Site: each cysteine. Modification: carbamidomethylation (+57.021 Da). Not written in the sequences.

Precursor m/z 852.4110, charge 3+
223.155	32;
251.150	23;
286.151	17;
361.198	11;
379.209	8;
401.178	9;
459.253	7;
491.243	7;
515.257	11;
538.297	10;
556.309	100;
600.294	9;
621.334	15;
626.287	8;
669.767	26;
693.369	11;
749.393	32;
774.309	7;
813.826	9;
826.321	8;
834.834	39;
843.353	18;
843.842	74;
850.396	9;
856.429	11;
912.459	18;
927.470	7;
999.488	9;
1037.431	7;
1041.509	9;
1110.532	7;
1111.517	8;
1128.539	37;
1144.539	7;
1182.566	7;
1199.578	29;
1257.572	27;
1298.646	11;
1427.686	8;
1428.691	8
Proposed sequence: HIQLEQYSEEVASNAYHPPNTK (0.99)
Mods: none
Elemental formula: C112H167N31O38
Calculated mass: 2554.2088 Da
Precursor mass error: +0.9 ppm
Explained intensity: 63%
Backbone bonds with an ion: 16 of 21
Taxon: Chaetomium thermophilum
Neutral mass: 2554.211 Da
Assignments: {"223.155": "a2", "251.150": "b2", "361.198": "b3-18", "379.209": "b3", "459.253": "y4", "491.243": "b8-18(2+)", "538.297": "y5-18", "556.309": "y5", "600.294": "y11(2+)", "621.334": "b5", "693.369": "y6", "749.393": "b6", "850.396": "b15(2+)", "856.429": "y7", "912.459": "b7", "927.470": "y8", "999.488": "b8", "1041.509": "y9", "1128.539": "b9", "1199.578": "y11", "1257.572": "b10", "1298.646": "y12", "1427.686": "b12", "1428.691": "b12 iso1"}

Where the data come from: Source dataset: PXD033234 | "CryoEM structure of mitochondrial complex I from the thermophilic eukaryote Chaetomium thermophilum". Organism: Thermochaetoides thermophila. Sample conditions: material: purified mitochondrial complex I. The protease here was trypsin. Acquired on Orbitrap Fusion Lumos with HCD.